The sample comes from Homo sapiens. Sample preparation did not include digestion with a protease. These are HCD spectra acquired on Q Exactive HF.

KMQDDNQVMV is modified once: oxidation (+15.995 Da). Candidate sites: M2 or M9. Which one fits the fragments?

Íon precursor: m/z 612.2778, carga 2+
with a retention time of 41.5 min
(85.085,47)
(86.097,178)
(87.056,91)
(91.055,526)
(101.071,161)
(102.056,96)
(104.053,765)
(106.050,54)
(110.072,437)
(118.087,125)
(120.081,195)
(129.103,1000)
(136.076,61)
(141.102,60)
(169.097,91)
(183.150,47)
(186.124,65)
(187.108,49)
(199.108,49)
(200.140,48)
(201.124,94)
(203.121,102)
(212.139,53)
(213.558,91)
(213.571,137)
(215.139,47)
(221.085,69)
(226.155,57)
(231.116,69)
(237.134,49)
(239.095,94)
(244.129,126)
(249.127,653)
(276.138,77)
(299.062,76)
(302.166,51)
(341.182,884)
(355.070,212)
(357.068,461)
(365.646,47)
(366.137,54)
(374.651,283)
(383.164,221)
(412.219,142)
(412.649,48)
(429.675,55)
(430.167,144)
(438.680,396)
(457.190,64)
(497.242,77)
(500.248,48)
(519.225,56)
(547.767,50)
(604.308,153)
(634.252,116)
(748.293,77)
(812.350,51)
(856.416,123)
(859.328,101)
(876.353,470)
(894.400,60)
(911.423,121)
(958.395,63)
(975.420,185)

Fits M2, not M9: y2 at 249.127, b7++ at 438.680 and b7 at 876.353. The modification lies on M2, hence KM(ox)QDDNQVMV.

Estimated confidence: very strong
Labelled peaks:
immonium N	87.06
immonium Q	101.07
immonium M	104.05
y1	118.09
b2-CH4SO	212.14
y2-H2O	231.12
y2	249.13
b2	276.14
b6-H2O++	365.65
b6-NH3++	366.14
b6++	374.65
b7-H2O++	429.68
b7-NH3++	430.17
b7++	438.68
b4	519.23
b5	634.25
b6	748.29
b7-CH4SO	812.35
b7-NH3	859.33
b7	876.35
b8-CH4SO	911.42
b8-NH3	958.40
b8	975.42